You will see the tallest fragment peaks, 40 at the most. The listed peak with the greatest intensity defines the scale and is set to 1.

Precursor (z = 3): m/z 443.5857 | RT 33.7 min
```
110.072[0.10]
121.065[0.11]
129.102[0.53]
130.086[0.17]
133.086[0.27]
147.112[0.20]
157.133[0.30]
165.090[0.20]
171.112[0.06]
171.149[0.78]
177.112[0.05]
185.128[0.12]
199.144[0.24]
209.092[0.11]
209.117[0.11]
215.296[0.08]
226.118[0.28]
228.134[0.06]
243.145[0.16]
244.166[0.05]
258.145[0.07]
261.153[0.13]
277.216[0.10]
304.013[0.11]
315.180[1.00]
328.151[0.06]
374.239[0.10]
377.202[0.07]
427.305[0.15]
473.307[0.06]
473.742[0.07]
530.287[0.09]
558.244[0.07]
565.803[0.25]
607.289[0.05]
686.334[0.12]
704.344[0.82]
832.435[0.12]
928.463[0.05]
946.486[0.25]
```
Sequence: VVALNKPTETEK (0.99)
Mods: none
Molecular formula: C58H101N15O20
Calculated mass: 1327.7347 Da
Bond coverage: 8 of 11
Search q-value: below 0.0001
Protein match: ADP/GDP-polyphosphate phosphotransferase (ppk2, A0AAI8MHA8)
Organism: Helicobacter cinaedi
Order taken from the database: T8-E9, T10-E11
Explained peaks: 129.102 is y1-H2O | 130.086 is y1-NH3 | 147.112 is y1 | 157.133 is int. AL-CO | 171.112 is int. VA | 171.149 is a2 | 185.128 is int. AL | 199.144 is b2 | 228.134 is int. LN | 243.145 is int. NK | 258.145 is y2-H2O | 328.151 is int. PTE | 377.202 is y3 | 473.742 is y8^2 | 530.287 is y9^2 | 565.803 is y10^2 | 607.289 is y5 | 686.334 is y6-H2O | 704.344 is y6 | 832.435 is y7 | 928.463 is y8-H2O | 946.486 is y8

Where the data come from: Sample from Helicobacter cinaedi CCUG 18818 = ATCC BAA-847. Sample details: strain: ATCC BAA-847. The peptides come from proteins digested with trypsin. What were the spectra measured on? Q Exactive HF.